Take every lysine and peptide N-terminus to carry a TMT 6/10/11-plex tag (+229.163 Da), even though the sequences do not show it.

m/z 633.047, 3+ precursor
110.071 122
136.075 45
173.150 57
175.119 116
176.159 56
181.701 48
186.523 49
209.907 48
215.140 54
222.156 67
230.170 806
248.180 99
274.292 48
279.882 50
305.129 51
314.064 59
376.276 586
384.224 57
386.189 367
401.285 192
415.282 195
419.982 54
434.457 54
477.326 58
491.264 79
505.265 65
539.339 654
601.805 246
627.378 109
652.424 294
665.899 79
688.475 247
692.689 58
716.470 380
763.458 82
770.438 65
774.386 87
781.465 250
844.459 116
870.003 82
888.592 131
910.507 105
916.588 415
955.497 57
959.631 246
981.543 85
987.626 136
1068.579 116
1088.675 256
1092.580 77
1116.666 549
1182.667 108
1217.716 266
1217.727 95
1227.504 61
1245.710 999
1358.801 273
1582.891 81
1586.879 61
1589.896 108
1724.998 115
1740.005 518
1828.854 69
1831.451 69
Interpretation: KELSAEELYK, probability 99%
Modifications: only the fixed ones
Molecular formula: C78[13C]12H148N15[15N]3O25
Matched intensity: 63%
Cleavages seen: 8 of 9
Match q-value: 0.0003
Protein match: Eukaryotic translation initiation factor 4 gamma 3 (EIF4G3, A0A8C0MFH6)
Protein positions: 1664-1673
Organism: Canis lupus
Residues the ladder does not order: K1-E2
Labelled peaks: 376.28: y1; 539.34: y2; 652.42: y3; 781.47: y4; 910.51: y5; 981.54: y6; 1068.58: y7; 716.47: b2; 415.28: b3^2+; 916.59: b4; 987.63: b5; 1116.67: b6; 1245.71: b7; 1358.80: b8; 763.46: y4-H2O; 688.48: a2; 888.59: a4; 959.63: a5; 1088.68: a6; 1217.72: a7; 136.08: imm(Y); 230.17: cleaved tag

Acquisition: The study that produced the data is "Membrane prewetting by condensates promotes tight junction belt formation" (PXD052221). Organism: Canis lupus familiaris. The sample: strain: MDCK-II. The protease used was trypsin. Instrument used: Orbitrap Fusion Lumos.